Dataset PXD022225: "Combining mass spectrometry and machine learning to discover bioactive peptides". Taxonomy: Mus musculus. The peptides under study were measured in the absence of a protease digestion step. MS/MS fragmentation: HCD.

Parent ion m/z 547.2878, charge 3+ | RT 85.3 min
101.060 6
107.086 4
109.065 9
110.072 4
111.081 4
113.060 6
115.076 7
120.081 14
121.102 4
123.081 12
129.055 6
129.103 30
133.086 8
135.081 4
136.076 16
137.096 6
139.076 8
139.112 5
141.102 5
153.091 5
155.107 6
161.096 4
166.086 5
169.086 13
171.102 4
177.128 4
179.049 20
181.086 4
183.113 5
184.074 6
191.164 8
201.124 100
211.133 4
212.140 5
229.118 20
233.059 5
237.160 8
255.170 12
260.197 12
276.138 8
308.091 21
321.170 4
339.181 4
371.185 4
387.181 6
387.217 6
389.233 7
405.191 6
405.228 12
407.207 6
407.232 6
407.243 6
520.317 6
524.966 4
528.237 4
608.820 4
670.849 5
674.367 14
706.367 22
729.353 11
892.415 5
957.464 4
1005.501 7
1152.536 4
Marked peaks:
  260.197 y2 +KI
  407.232 y3 +M(+15.99)
  520.317 y4 +L
  670.849 y11^2
  706.367 y12^2 +A
  229.118 b2 +DL
  957.464 b9
  674.367 y12-CH4SO^2
  201.124 a2
  136.076 immonium Y
Leading candidate: DLAGRDLTDYLM(+15.99)KI 0.90
Formula: C71H118N18O24S | Monoisotopic mass: 1638.8287 Da | Intensity explained: 34% | Bond coverage: 6 of 13